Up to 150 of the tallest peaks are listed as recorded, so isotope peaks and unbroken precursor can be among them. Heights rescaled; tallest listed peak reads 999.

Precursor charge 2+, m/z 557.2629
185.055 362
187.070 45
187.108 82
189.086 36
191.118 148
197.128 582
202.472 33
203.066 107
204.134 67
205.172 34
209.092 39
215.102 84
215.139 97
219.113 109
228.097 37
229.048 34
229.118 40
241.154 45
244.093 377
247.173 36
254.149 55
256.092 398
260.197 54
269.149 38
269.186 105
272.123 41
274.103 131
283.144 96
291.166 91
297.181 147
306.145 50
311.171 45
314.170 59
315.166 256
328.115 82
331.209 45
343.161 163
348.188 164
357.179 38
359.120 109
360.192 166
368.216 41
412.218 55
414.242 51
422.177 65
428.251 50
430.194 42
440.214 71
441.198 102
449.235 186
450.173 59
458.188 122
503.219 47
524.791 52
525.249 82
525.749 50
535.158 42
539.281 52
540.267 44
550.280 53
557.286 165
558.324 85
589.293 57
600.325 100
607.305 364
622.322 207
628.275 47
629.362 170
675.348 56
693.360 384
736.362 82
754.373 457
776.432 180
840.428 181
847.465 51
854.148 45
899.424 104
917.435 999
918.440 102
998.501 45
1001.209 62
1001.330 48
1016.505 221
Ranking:
1. DSAFATM(ox)NLK 90%
Mods: oxidation on M7 | Theoretical neutral mass: 1112.5172 Da | Error: -5.4 ppm | Protein: Uncharacterized protein (CT1940, Q8KB51) | Stretches of unproven order: T6-N8, L9-K10
Labelled peaks: 185.055 -> b2-H2O | 203.066 -> b2 | 256.092 -> b3-H2O | 260.197 -> y2 | 274.103 -> b3 | 558.324 -> y5-CH4SO | 622.322 -> y5 | 629.362 -> y6-CH4SO | 675.348 -> y6-H2O | 693.360 -> y6 | 776.432 -> y7-CH4SO | 840.428 -> y7 | 847.465 -> y8-CH4SO | 998.501 -> y9

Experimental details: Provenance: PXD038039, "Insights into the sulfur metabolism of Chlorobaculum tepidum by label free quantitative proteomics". Species of origin: Chlorobaculum tepidum TLS. Conditions of this sample: material: whole cell lysate; time: 20 hours post incubation. Digestion enzyme: trypsin. Ion dissociation was performed by HCD.